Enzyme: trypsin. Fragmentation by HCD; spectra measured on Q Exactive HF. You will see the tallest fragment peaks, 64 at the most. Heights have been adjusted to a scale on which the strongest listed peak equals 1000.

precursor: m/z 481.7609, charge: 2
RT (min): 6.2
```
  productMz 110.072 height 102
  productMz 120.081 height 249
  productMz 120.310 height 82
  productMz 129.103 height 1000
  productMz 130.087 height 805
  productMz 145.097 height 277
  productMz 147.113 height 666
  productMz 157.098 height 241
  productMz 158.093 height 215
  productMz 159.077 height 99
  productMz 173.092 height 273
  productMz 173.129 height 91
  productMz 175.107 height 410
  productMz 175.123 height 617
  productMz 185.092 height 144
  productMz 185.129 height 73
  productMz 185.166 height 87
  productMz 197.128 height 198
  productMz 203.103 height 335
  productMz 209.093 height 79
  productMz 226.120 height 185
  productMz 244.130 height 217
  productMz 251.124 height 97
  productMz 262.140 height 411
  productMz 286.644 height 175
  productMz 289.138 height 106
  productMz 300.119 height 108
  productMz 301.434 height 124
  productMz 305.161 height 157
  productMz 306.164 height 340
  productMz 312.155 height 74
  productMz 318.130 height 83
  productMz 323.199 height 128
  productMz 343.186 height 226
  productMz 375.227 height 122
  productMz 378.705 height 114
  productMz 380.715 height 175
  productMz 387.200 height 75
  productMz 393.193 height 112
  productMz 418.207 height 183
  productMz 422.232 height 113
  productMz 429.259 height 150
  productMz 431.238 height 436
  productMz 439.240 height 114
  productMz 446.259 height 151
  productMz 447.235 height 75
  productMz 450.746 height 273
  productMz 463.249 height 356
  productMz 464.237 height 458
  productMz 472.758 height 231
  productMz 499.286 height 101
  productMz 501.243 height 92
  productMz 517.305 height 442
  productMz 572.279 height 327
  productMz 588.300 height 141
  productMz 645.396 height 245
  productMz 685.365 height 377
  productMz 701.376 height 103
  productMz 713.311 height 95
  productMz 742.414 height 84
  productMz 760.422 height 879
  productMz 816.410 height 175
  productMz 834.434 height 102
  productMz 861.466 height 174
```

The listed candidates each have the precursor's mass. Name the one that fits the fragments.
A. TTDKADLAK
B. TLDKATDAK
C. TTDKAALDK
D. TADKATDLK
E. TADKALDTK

Which one? C, TTDKAALDK. Matching the b and y ions to the spectrum gives 12 for A, 4 for B, 16 for C, 8 for D and 6 for E.

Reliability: near certain
Peak labels: y1 at 147.113 | y2 at 262.140 | y3 at 375.227 | y4 at 446.259 | y5 at 517.305 | y6 at 645.396 | y6^2 at 323.199 | y7 at 760.422 | y7^2 at 380.715 | y8 at 861.466 | y8^2 at 431.238 | b2 at 203.103 | b3 at 318.130 | b6 at 588.300 | b7 at 701.376 | b8 at 816.410 | y1-H2O at 129.103 | y1-NH3 at 130.087 | y2-H2O at 244.130 | y5-H2O at 499.286 | y7-H2O at 742.414 | y8-H2O^2 at 422.232 | b2-H2O at 185.092 | b3-H2O at 300.119 | a2 at 175.107 | p-H2O^2 at 472.758 | internal-AL at 185.129